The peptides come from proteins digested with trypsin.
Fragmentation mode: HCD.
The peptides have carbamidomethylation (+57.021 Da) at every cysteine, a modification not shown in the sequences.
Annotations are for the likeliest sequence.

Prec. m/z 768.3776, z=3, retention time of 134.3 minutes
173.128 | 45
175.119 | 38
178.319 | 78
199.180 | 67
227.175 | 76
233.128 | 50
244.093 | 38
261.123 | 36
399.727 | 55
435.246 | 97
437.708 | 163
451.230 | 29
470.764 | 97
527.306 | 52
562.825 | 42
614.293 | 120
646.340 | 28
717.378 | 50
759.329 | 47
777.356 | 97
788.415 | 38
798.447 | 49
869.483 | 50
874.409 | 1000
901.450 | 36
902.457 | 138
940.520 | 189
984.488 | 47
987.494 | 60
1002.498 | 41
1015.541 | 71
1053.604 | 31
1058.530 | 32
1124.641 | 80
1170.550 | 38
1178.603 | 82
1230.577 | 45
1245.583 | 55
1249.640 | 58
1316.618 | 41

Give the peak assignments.
175.119 [y1 +R]; 451.230 [y3 +FE]; 614.293 [y4 +Y]; 777.356 [y5 +Y]; 874.409 [y6 +P]; 437.708 [y6²⁺]; 987.494 [y7 +I]; 1058.530 [y8 +A]; 1230.577 [y10 +GD]; 227.175 [b2 +LL]; 901.450 [b8]; 1002.498 [b9 +T]; 1245.583 [b12 +AGD]; 1316.618 [b13 +A]; 984.488 [b9-H2O]; 199.180 [a2]; 233.128 [int PY-CO]; 244.093 [int AGD]; 261.123 [int PY]

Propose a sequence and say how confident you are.
LLVDTTEETAGDAIPYYFER
Reliability: 99%

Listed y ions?
y1, y3, y4, y5, y6, y7, y8 and y10.